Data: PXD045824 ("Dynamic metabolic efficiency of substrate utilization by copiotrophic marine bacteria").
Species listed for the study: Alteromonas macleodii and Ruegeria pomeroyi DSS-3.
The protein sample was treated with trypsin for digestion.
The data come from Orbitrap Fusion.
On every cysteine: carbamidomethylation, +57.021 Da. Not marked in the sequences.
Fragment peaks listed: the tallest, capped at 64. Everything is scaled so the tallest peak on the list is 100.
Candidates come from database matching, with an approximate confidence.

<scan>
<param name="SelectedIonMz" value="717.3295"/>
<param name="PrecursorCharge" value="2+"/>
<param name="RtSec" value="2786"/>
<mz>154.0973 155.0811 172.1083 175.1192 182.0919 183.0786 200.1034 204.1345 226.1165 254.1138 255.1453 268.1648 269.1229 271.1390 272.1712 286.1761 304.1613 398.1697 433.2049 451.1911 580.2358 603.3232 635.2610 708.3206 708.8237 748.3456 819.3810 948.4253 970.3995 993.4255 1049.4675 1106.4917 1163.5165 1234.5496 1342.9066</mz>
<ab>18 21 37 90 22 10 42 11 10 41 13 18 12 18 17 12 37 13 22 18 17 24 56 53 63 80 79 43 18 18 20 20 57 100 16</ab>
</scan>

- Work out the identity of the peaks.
  1234.5496 (y12) | 175.1192 (y1) | 748.3456 (y6) | 819.3810 (y7) | 708.8237 (prec-H2O 2+ iso1) | 1163.5165 (y11) | 635.2610 (y5) | 708.3206 (prec-H2O 2+) | 948.4253 (y8) | 200.1034 (b2) | 254.1138 (b3-NH3) | 304.1613 (y2) | 172.1083 (a2) | 182.0919 (b2-H2O) | 433.2049 (y3) | 1049.4675 (y9) | 1106.4917 (y10) | 271.1390 (b3) | 183.0786 (b2-NH3)

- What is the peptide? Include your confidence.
  QAAGGTEALSDEER (confidence 99%)

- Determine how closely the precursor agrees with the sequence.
  A theoretical m/z of 717.3288 puts the error at +1.0 ppm.

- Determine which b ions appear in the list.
  b2 and b3.

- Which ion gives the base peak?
  mz=1234.5496; ion=y12; description=the last 12 residues (AGGTEALSDEER), charge 1+

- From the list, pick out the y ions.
  y1, y2, y3, y5, y6, y7, y8, y9, y10, y11 and y12.